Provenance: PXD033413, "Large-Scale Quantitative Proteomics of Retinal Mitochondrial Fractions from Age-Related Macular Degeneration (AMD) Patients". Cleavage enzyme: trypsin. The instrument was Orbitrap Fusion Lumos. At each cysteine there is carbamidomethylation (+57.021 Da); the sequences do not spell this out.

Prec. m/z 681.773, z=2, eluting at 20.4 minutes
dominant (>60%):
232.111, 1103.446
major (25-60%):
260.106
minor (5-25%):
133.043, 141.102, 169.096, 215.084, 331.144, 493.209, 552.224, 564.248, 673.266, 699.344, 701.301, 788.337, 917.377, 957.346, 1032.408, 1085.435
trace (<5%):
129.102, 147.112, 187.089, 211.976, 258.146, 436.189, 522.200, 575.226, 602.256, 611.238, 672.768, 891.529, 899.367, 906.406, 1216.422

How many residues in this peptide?
The peptide has 12 residues.

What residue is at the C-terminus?
Lysine, symbol K.

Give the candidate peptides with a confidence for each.
CVADESHAGCEK [secure, 99%]

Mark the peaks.
y1-H2O = 129.102, a1 = 133.043, y1 = 147.112, a2 = 232.111, y2-H2O = 258.146, b2 = 260.106, b3 = 331.144, y3 = 436.189, y4 = 493.209, y10^2 = 552.224, y5 = 564.248, p-H2O^2 = 672.768, p-NH3^2 = 673.266, y6 = 701.301, y7 = 788.337, y8-H2O = 899.367, y8 = 917.377, y9 = 1032.408, y10-H2O = 1085.435, y10 = 1103.446, b11 = 1216.422

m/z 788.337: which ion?
Identity of m/z 788.337: y7 - the last 7 residues (SHAGCEK), charge 1+.

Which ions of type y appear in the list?
y1, y3, y4, y5, y6, y7, y8, y9 and y10.